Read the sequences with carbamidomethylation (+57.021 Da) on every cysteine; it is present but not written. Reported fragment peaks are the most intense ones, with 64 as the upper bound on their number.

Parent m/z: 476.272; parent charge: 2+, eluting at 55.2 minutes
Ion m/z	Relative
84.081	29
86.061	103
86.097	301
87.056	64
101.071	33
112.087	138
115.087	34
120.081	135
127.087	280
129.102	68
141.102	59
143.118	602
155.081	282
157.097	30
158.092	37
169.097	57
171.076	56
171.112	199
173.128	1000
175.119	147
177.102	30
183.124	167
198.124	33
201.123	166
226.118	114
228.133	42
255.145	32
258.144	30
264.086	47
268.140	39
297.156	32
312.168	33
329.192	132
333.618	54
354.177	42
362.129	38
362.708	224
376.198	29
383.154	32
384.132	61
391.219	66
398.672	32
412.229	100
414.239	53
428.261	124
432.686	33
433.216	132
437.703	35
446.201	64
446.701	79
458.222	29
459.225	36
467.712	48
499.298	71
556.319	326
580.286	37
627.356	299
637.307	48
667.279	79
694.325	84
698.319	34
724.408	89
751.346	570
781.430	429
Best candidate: AVGPAGAVGPR - high, 99%
Chemical formula: C41H70N14O12 | Calculated monoisotopic mass: 950.5298 Da | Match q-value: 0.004 | Cleavage: one end was not made by the enzyme | Stretches of unproven order: A1-V2, G9-P10
Fragment assignments: Imm-R-NH3 = 112.09, a2 = 143.12, y1-NH3 = 158.09, b2 = 171.11, y1 = 175.12, GPA internal = 226.12, b3 = 228.13, y2-NH3 = 255.15, PAGA internal = 297.16, y3-NH3 = 312.17, y3 = 329.19, y8++ = 362.71, y9++ = 391.22, y4 = 428.26, y5 = 499.30, y6 = 556.32, y7 = 627.36, y8 = 724.41, y9 = 781.43

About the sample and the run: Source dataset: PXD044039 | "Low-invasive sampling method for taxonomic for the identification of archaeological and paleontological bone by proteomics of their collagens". Tape-disc sampling of bone, urea extraction, 10 kDa filter eFASP tryptic digestion (or gelatinization and in-solution trypsin digestion for other sampling methods), C18 desalting; LC-MS/MS on Q Exactive Plus and MALDI FTICR MS. Sample conditions: material: bone. The digestion used trypsin. Instrument used: Q Exactive Plus.